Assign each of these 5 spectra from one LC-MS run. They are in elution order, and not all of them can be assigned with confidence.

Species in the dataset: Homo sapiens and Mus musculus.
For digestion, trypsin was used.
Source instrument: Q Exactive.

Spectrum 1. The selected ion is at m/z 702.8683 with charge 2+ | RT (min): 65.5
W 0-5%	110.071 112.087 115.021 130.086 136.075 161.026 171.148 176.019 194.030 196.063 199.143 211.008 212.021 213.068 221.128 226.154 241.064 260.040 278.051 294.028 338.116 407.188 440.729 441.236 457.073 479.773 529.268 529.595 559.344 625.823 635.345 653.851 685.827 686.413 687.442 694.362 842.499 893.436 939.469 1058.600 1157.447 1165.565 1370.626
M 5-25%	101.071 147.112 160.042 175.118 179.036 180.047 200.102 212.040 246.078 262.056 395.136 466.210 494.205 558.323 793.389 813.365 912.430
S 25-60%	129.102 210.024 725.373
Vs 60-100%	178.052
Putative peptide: unknown

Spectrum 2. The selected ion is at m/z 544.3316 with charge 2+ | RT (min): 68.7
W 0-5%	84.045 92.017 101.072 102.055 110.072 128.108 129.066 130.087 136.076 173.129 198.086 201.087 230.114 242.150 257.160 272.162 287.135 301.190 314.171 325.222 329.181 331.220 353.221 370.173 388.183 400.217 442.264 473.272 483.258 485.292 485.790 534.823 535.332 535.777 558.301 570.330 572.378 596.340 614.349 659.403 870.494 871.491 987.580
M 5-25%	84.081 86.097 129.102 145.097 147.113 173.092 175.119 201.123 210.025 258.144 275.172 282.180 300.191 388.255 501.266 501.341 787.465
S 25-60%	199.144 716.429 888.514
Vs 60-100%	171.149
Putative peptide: none found

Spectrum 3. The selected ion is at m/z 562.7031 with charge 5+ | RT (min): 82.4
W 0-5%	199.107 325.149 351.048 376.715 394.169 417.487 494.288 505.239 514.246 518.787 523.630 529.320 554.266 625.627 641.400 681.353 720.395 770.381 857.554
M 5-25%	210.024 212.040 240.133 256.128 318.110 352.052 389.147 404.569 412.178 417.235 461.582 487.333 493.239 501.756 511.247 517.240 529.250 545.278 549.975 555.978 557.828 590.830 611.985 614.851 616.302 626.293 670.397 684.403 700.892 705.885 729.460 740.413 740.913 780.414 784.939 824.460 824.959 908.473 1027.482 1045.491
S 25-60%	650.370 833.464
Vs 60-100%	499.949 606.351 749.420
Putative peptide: not identified

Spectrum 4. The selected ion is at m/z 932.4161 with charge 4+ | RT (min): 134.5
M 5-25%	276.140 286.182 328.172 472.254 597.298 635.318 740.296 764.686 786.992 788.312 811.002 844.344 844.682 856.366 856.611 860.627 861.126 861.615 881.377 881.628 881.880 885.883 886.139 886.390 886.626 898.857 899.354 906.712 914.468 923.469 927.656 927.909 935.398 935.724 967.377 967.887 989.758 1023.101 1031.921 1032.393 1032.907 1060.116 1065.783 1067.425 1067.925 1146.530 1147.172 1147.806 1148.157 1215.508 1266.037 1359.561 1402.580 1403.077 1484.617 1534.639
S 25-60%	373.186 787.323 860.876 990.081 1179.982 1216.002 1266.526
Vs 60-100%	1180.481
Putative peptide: none found

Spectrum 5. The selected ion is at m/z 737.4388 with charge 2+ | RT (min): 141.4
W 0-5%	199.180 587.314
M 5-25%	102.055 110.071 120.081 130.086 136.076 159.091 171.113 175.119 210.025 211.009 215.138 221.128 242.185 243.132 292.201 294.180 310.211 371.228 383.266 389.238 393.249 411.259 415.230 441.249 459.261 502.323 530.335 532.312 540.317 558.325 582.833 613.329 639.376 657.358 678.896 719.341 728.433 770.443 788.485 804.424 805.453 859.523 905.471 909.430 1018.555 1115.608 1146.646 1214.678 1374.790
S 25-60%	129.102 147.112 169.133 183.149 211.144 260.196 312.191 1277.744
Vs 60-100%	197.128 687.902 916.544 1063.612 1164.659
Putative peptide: TLLTKC(cam)SLLPSLK, leaning
Labelled peaks: 129.102 y1-H2O | 130.086 y1-NH3 | 147.112 y1 | 197.128 b2-H2O | 215.138 b2 | 242.185 y2-H2O | 260.196 y2 | 310.211 b3-H2O | 411.259 b4-H2O | 459.261 b8++ | 728.433 precursor-H2O++ | 804.424 b7 | 1146.646 y10 | 1214.678 b11